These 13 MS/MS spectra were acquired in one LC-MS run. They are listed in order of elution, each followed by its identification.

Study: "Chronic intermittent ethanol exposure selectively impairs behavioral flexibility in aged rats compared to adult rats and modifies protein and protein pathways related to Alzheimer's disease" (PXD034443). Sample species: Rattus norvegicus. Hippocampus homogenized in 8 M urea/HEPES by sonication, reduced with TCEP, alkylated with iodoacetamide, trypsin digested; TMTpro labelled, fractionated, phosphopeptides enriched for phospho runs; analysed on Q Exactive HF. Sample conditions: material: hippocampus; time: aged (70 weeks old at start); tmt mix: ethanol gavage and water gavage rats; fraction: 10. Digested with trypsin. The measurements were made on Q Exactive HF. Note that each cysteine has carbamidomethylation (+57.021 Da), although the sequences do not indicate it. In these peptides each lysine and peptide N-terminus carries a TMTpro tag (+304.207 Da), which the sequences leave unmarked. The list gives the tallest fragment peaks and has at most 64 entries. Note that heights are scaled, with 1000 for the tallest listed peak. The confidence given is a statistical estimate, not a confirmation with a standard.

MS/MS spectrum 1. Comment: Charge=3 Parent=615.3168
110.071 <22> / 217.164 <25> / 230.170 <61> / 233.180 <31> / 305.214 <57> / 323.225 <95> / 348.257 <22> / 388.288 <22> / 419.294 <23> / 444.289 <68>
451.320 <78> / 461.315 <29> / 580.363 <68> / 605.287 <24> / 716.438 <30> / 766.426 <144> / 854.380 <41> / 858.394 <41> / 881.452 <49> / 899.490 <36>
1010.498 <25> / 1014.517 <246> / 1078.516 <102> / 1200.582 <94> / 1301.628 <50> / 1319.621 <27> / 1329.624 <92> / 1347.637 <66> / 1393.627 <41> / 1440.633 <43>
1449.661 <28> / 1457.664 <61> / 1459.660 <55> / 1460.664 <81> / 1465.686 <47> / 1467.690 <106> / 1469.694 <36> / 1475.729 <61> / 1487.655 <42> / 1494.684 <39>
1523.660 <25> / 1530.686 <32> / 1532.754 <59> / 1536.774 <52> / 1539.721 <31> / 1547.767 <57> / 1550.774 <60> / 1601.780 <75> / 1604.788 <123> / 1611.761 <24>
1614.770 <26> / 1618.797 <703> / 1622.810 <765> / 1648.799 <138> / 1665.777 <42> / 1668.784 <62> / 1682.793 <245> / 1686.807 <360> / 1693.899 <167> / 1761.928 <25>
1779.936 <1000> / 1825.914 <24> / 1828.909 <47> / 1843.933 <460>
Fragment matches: 451.320: y1, 580.363: y2, 766.426: y4, 881.452: y5, 1010.498: y6, 461.315: b1, 1078.516: b6, 1393.627: b9, 1319.621: y9-CH4SO, 899.490: b5-CH4SO, 1014.517: b6-CH4SO, 1200.582: b8-CH4SO, 1329.624: b9-CH4SO, 1843.933: precursor, 305.214: cleaved tag
Leading candidate: RPM(+15.99)EEDGEEK [fairly high, 90%]
Calculated mass: 1842.9279 Da
Precursor mass error: +0.4 ppm
Intensity explained: 22%
Backbone bonds with an ion: 6 of 9
Stretches of unproven order: P2-E4, G7-E8

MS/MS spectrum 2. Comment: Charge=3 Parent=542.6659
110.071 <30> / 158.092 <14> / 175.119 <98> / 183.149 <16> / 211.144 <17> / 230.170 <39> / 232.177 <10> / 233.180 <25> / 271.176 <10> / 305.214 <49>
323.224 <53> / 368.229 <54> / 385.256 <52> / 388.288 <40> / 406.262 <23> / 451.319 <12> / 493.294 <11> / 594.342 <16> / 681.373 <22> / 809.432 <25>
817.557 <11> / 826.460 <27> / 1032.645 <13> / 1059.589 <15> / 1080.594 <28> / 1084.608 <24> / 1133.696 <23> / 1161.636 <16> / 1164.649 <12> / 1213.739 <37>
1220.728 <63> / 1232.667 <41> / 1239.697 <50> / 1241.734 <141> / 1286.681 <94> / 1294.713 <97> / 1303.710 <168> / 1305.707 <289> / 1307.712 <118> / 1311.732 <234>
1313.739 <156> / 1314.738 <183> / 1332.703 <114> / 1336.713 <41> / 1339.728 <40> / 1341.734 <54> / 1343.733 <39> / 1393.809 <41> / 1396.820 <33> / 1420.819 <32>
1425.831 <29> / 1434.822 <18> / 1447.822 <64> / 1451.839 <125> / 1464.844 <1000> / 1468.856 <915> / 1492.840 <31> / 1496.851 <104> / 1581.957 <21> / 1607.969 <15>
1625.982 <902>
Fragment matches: 175.119: y1, 385.256: y3, 817.557: y4, 1032.645: y6, 1133.696: y7, 1220.728: y8, 406.262: b1, 493.294: b2, 594.342: b3, 681.373: b4, 809.432: b5, 1241.734: b6, 158.092: y1-NH3, 271.176: y2-NH3, 368.229: y3-NH3, 1213.739: a6, 1625.982: precursor, 305.214: cleaved tag
Leading candidate: TSTSQKPLR [fairly high, 90%]
Calculated mass: 1624.9757 Da
Precursor mass error: +0.1 ppm
Intensity explained: 26%
Backbone bonds with an ion: 7 of 8
Stretches of unproven order: P7-L8

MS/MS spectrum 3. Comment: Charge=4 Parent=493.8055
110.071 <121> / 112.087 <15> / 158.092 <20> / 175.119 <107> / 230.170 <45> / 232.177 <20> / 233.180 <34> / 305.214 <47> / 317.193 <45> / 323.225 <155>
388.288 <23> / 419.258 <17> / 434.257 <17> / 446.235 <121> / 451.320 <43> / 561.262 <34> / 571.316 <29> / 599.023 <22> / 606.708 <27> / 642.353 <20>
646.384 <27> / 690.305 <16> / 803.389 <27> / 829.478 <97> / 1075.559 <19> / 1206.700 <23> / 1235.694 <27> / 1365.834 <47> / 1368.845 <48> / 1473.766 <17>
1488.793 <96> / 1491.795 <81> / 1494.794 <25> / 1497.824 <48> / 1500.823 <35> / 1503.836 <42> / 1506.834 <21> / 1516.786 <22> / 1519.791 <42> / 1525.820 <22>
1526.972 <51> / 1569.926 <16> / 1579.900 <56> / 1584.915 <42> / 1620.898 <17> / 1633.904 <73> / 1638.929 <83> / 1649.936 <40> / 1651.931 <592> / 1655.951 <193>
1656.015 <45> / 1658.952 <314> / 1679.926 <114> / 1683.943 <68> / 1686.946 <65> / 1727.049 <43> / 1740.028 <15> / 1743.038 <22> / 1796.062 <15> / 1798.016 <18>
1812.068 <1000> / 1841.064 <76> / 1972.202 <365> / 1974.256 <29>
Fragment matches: 175.119: y1, 317.193: y3, 446.235: y4, 561.262: y5, 690.305: y6, 803.389: y7, 1235.694: y8, 1526.972: b5, 1656.015: b6, 1727.049: b7, 158.092: y1-NH3, 1972.202: precursor, 112.087: imm. R-NH3, 305.214: cleaved tag
Leading candidate: KKLEDEAAR [fairly high, 90%]
Calculated mass: 1971.1935 Da
Precursor mass error: -0.3 ppm
Intensity explained: 19%
Backbone bonds with an ion: 8 of 8
Stretches of unproven order: none

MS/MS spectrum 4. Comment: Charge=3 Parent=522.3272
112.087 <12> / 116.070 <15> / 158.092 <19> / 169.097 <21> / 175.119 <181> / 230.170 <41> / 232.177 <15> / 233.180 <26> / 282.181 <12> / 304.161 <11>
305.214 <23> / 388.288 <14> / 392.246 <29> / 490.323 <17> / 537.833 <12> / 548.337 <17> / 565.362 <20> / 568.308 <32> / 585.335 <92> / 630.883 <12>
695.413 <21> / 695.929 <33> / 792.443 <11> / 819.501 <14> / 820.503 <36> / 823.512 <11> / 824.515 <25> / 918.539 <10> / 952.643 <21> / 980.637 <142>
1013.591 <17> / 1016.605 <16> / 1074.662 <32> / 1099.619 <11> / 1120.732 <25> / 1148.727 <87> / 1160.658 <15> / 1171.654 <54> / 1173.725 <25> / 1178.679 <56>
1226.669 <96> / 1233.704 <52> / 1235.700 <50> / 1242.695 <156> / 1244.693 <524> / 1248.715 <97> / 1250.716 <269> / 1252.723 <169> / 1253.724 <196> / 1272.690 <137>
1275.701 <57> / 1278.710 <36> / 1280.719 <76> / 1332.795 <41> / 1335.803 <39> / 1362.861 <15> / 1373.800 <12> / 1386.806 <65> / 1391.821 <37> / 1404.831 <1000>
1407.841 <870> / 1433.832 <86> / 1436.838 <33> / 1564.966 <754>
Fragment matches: 175.119: y1, 304.161: y2, 585.335: y5, 1074.662: y7, 537.833: y7^2, 1173.725: y8, 392.246: b1, 548.337: b3, 980.637: b4, 1148.727: b6, 695.929: b8^2, 158.092: y1-NH3, 568.308: y5-NH3, 952.643: a4, 1120.732: a6, 1564.966: precursor, 112.087: imm. R-NH3, 305.214: cleaved tag
Leading candidate: SVGKPALER [fairly high, 90%]
Calculated mass: 1563.9594 Da
Precursor mass error: +0.3 ppm
Intensity explained: 25%
Backbone bonds with an ion: 7 of 8
Stretches of unproven order: P5-A6

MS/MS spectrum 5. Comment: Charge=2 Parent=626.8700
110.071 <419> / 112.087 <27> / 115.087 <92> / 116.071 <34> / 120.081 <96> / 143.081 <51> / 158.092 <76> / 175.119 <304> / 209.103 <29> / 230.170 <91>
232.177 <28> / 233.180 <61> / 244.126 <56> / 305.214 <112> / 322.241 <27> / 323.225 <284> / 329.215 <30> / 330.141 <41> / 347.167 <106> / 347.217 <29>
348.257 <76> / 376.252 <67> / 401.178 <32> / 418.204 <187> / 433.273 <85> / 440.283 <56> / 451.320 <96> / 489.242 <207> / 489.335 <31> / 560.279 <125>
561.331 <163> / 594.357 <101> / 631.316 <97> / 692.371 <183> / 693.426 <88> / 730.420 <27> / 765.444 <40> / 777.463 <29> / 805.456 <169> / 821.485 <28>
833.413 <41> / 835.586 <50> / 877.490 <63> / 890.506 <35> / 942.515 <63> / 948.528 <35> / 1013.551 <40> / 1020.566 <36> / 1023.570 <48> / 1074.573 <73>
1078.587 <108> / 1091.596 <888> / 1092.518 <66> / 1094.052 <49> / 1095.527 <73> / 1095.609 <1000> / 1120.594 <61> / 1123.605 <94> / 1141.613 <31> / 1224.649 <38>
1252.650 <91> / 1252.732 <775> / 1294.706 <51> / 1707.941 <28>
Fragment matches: 175.119: y1, 730.420: y7, 877.490: y8, 376.252: b1, 594.357: b3, 693.426: b4, 821.485: b5, 158.092: y1-NH3, 890.506: b6-H2O, 348.257: a1, 1252.732: precursor, 112.087: imm. R-NH3, 120.081: imm. F, 305.214: cleaved tag
Leading candidate: AFAVQSAVR [fairly high, 90%]
Calculated mass: 1251.7260 Da
Precursor mass error: -0.4 ppm
Intensity explained: 24%
Backbone bonds with an ion: 6 of 8
Stretches of unproven order: S6-V8

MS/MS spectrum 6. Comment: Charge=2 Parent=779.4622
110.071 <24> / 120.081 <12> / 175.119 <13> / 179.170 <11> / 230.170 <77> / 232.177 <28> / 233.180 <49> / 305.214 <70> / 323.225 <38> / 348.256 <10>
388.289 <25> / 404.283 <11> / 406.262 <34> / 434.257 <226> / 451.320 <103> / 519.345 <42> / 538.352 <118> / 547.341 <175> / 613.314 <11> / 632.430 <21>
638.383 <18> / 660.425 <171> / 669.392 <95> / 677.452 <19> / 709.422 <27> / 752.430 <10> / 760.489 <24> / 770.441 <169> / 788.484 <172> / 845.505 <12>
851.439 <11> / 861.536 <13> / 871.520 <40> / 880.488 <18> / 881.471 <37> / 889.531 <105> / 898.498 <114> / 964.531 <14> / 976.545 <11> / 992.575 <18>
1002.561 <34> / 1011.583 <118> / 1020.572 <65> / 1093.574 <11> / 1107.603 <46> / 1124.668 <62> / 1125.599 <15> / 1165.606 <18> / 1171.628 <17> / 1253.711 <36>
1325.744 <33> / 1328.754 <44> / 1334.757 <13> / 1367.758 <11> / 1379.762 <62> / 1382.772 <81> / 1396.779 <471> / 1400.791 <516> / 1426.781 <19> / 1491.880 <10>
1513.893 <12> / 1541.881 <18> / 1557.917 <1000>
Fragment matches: 451.320: y1, 538.352: y2, 669.392: y3, 770.441: y4, 898.498: y5, 1011.583: y6, 1124.668: y7, 434.257: b1, 547.341: b2, 660.425: b3, 788.484: b4, 889.531: b5, 1020.572: b6, 1107.603: b7, 752.430: y4-H2O, 880.488: y5-H2O, 881.471: y5-NH3, 871.520: b5-H2O, 1002.561: b6-H2O, 406.262: a1, 519.345: a2, 632.430: a3, 760.489: a4, 861.536: a5, 992.575: a6, 1557.917: precursor, 305.214: cleaved tag
Leading candidate: EILQTMSK [high, 99%]
Calculated mass: 1556.9093 Da
Precursor mass error: +0.3 ppm
Intensity explained: 63%
Backbone bonds with an ion: 7 of 7
Stretches of unproven order: none

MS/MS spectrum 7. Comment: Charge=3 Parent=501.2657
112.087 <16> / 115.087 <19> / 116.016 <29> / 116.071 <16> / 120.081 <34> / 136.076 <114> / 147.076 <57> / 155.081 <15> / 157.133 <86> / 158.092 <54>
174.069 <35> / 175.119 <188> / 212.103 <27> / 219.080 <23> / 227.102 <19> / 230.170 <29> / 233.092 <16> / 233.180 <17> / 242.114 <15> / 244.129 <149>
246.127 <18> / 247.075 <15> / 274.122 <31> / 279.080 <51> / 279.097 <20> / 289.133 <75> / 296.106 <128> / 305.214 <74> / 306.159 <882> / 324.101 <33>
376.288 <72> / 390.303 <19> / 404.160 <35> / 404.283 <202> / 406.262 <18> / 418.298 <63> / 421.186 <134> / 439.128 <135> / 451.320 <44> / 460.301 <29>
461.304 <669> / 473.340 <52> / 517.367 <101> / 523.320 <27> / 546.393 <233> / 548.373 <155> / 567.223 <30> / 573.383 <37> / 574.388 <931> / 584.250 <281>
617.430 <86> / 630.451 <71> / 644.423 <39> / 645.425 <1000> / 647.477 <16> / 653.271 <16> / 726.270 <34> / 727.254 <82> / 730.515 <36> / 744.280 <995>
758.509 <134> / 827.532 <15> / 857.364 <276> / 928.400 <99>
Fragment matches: 175.119: y1, 306.159: y2, 421.186: y3, 584.250: y4, 744.280: y5, 857.364: y6, 928.400: y7, 404.283: b1, 461.304: b2, 574.388: b3, 645.425: b4, 758.509: b5, 158.092: y1-NH3, 289.133: y2-NH3, 404.160: y3-NH3, 567.223: y4-NH3, 726.270: y5-H2O, 727.254: y5-NH3, 376.288: a1, 546.393: a3, 617.430: a4, 730.515: a5, 219.080: int DM-CO, 246.127: int IC-CO, 247.075: int DM, 274.122: int IC, 279.097: int YD, 296.106: int CY-CO, 324.101: int CY, 439.128: int CYD, 112.087: imm. R-NH3, 136.076: imm. Y, 305.214: cleaved tag
Leading candidate: VGLAICYDMR [high, 99%]
Calculated mass: 1500.7753 Da
Precursor mass error: -0.1 ppm
Intensity explained: 84%
Backbone bonds with an ion: 9 of 9
Stretches of unproven order: none

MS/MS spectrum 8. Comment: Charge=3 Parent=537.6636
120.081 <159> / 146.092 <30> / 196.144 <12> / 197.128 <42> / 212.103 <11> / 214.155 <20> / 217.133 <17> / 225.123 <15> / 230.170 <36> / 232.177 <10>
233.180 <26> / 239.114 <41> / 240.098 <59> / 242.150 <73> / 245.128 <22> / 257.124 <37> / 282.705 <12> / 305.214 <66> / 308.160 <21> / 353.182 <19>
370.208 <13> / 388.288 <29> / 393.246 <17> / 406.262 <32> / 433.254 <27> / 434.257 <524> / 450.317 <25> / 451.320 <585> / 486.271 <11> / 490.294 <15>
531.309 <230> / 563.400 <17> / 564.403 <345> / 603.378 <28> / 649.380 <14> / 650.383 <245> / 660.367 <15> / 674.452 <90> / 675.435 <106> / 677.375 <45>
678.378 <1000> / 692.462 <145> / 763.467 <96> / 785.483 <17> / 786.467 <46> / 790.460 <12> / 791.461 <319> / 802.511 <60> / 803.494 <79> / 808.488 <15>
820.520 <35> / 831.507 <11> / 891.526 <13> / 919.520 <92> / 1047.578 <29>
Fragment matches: 451.320: y1, 564.403: y2, 282.705: y2^2, 692.462: y3, 820.520: y4, 393.246: y7^3, 434.257: b1, 531.309: b2, 678.378: b3, 791.461: b4, 919.520: b5, 1047.578: b6, 674.452: y3-H2O, 675.435: y3-NH3, 802.511: y4-H2O, 803.494: y4-NH3, 660.367: b3-H2O, 406.262: a1, 650.383: a3, 763.467: a4, 891.526: a5, 214.155: int LQ-CO, 217.133: int PF-CO, 242.150: int LQ, 245.128: int PF, 257.124: int QQ, 370.208: int LQQ, 486.271: int PFLQ, 120.081: imm. F, 305.214: cleaved tag
Leading candidate: EPFLQQLK [high, 99%]
Calculated mass: 1609.9689 Da
Precursor mass error: +0.1 ppm
Intensity explained: 88%
Backbone bonds with an ion: 7 of 7
Stretches of unproven order: none

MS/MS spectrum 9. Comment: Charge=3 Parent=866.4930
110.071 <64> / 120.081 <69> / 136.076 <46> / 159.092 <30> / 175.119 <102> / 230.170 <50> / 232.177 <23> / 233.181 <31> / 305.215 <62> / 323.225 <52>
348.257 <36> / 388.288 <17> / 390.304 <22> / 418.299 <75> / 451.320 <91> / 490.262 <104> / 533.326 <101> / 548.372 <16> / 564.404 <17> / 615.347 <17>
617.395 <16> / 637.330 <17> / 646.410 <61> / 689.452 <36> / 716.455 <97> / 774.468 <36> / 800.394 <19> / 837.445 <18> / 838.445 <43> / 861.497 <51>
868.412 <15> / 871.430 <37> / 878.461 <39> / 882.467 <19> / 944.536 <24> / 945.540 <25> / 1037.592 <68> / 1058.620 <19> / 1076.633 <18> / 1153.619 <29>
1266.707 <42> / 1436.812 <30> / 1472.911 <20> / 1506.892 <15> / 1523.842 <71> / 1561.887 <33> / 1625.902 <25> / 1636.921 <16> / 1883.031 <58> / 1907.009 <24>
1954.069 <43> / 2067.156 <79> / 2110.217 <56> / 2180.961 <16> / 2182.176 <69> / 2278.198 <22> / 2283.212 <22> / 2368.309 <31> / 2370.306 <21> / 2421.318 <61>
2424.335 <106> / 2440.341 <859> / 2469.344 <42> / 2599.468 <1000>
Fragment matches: 175.119: y1, 490.262: y4, 1037.592: y6, 418.299: b1, 533.326: b2, 646.410: b3, 774.468: b5, 861.497: b6, 944.536: b7-H2O, 390.304: a1, 305.215: cleaved tag, 945.540: b7-H2O M+1
Leading candidate: IDLAGSTLSGILDKDLSDR [fairly high, 90%]
Calculated mass: 2596.4569 Da
Precursor mass error: +0.1 ppm
Intensity explained: 16%
Backbone bonds with an ion: 8 of 18
Stretches of unproven order: A4-G5, T7-D13, K14-D15, L16-D18

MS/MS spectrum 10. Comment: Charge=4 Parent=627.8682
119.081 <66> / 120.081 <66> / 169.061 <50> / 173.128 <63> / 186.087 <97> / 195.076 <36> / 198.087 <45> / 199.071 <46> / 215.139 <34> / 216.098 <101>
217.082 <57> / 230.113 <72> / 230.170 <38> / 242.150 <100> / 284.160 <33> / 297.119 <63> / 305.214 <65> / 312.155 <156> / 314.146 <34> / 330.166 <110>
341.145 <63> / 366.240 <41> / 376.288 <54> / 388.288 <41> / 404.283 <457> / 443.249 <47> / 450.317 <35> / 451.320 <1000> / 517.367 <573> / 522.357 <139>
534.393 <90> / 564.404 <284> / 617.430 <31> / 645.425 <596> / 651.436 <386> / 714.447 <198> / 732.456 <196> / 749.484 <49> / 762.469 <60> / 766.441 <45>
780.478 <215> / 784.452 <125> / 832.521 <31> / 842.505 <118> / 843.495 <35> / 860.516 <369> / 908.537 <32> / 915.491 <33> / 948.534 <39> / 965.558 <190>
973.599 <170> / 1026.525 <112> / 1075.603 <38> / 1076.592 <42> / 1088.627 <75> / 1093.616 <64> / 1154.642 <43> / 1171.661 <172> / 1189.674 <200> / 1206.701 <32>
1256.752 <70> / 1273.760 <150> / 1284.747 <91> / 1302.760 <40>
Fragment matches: 451.320: y1, 564.404: y2, 651.436: y3, 780.478: y4, 908.537: y5, 965.558: y6, 1093.616: y7, 1206.701: y8, 404.283: b1, 517.367: b2, 645.425: b3, 732.456: b4, 860.516: b5, 973.599: b6, 1088.627: b7, 1189.674: b8, 1302.760: b9, 762.469: y4-H2O, 948.534: y6-NH3, 1075.603: y7-H2O, 1076.592: y7-NH3, 714.447: b4-H2O, 842.505: b5-H2O, 843.495: b5-NH3, 1171.661: b8-H2O, 1284.747: b9-H2O, 376.288: a1, 617.430: a3, 832.521: a5, 186.087: int QG, 198.087: int QS-H2O, 199.071: int DT-H2O, 215.139: int TL, 216.098: int QS, 217.082: int DT, 242.150: int LQ, 312.155: int LDT-H2O, 314.146: int QGQ, 330.166: int LDT, 443.249: int LDTL, 305.214: cleaved tag
Leading candidate: VLQSQLDTLLQGQESIK [high, 99%]
Calculated mass: 2507.4456 Da
Precursor mass error: -0.8 ppm
Intensity explained: 81%
Backbone bonds with an ion: 16 of 16
Stretches of unproven order: none

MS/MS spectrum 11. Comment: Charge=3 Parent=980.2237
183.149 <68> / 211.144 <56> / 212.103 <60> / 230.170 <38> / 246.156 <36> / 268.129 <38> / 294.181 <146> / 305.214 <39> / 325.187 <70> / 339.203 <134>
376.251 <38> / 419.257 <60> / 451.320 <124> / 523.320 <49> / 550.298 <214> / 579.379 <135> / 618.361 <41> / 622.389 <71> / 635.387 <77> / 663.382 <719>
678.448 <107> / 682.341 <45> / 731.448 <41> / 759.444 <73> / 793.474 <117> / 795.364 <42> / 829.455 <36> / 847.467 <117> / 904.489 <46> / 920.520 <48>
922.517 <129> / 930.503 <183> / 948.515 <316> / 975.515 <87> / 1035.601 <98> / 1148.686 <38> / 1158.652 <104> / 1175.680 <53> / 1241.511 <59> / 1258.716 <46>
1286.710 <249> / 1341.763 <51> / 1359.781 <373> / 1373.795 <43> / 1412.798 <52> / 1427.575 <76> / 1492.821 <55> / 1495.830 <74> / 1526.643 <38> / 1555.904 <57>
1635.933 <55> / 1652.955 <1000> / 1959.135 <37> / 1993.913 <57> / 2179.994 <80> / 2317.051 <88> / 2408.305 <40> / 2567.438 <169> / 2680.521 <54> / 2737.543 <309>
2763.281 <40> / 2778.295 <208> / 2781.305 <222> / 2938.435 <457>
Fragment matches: 451.320: y1, 579.379: y2, 678.448: y3, 793.474: y4, 922.517: y5, 1035.601: y6, 1148.686: y7, 1359.781: y9, 1555.904: y11, 1652.955: y12, 419.257: b1, 550.298: b2, 663.382: b3, 847.467: b5, 948.515: b6, 1158.652: b8, 1286.710: b9, 1341.763: y9-H2O, 1635.933: y12-NH3, 829.455: b5-H2O, 930.503: b6-H2O, 635.387: a3, 920.520: a6, 1258.716: a9, 183.149: int LP-CO, 211.144: int LP, 212.103: int PN, 294.181: int PPV, 325.187: int PNL, 339.203: int PLQ, 618.361: int PPVPNL, 682.341: int PNLLED, 305.214: cleaved tag
Leading candidate: NMLPSTPLQPPVPNLLEDVQK [high, 99%]
Calculated mass: 2937.6495 Da
Precursor mass error: -0.1 ppm
Intensity explained: 65%
Backbone bonds with an ion: 16 of 20
Stretches of unproven order: P4-S5, P7-L8, P11-V12, P13-N14

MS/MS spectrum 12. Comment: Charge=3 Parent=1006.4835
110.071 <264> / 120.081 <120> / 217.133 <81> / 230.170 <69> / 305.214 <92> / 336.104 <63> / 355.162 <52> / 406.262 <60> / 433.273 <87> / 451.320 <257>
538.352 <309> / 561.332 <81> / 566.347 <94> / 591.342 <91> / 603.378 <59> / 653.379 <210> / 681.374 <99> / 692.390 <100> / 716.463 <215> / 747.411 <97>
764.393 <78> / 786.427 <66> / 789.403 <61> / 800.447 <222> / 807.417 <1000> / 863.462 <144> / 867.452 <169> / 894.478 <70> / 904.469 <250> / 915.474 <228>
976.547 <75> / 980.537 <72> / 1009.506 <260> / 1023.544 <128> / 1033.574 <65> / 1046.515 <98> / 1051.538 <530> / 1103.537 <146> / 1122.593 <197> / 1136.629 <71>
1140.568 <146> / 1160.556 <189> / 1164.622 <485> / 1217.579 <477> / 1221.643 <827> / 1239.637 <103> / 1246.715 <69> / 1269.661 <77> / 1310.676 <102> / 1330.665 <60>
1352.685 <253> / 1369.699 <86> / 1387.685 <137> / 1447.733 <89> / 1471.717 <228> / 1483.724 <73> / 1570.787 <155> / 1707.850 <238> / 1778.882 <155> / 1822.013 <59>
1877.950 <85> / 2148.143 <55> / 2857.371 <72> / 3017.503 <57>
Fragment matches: 451.320: y1, 538.352: y2, 653.379: y3, 800.447: y4, 915.474: y5, 1046.515: y6, 1103.537: y7, 1160.556: y8, 1217.579: y9, 1330.665: y10, 1387.685: y11, 406.262: b1, 591.342: b3, 692.390: b4, 807.417: b5, 904.469: b6, 1051.538: b7, 1164.622: b8, 1221.643: b9, 1352.685: b10, 1483.724: b11, 789.403: b5-H2O, 1023.544: a7, 1136.629: a8, 336.104: int MM(+15.99)G, 120.081: imm. F, 305.214: cleaved tag
Leading candidate: TGQTDPFLGMMM(+15.99)GLGGGMDFDSK [fairly high, 95%]
Calculated mass: 3016.4300 Da
Precursor mass error: -0.4 ppm
Intensity explained: 61%
Backbone bonds with an ion: 21 of 22
Stretches of unproven order: G2-Q3

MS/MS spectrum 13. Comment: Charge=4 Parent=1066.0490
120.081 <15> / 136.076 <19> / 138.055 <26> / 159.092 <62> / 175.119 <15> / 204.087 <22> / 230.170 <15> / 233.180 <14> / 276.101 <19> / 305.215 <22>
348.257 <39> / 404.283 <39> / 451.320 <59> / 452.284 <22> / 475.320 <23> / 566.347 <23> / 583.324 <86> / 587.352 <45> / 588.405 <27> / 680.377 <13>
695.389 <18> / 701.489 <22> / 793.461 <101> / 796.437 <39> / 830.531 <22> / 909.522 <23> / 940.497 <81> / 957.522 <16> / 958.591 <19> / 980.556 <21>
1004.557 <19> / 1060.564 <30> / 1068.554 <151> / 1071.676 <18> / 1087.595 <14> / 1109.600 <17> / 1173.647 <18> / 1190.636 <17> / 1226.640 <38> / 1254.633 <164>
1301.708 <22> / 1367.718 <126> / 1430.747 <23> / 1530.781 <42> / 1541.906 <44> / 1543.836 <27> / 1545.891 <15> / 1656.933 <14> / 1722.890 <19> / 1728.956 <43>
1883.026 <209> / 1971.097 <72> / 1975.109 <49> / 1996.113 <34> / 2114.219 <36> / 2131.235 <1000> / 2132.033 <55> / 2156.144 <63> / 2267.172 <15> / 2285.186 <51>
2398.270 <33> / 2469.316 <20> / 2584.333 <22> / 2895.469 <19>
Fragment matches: 451.320: y1, 566.347: y2, 695.389: y3, 796.437: y4, 909.522: y5, 980.556: y6, 1109.600: y7, 1541.906: y8, 1656.933: y9, 1883.026: y11, 1996.113: y12, 2156.144: y13, 2285.186: y14, 2398.270: y15, 2469.316: y16, 2584.333: y17, 452.284: b1, 583.324: b2, 680.377: b3, 793.461: b4, 940.497: b5, 1068.554: b6, 1254.633: b7, 1367.718: b8, 1530.781: b9, 2267.172: y14-H2O, 1190.636: y15-H2O^2, 1226.640: y16-NH3^2, 1004.557: b6-CH4SO, 276.101: int M(+15.99)Q, 120.081: imm. F, 136.076: imm. Y, 159.092: imm. W, 305.215: cleaved tag
Leading candidate: FMPIM(+15.99)QWLYFDALECLPEDKEALTEDK [high, 99%]
Calculated mass: 4260.1655 Da
Precursor mass error: +0.3 ppm
Intensity explained: 49%
Backbone bonds with an ion: 25 of 26
Stretches of unproven order: P17-E18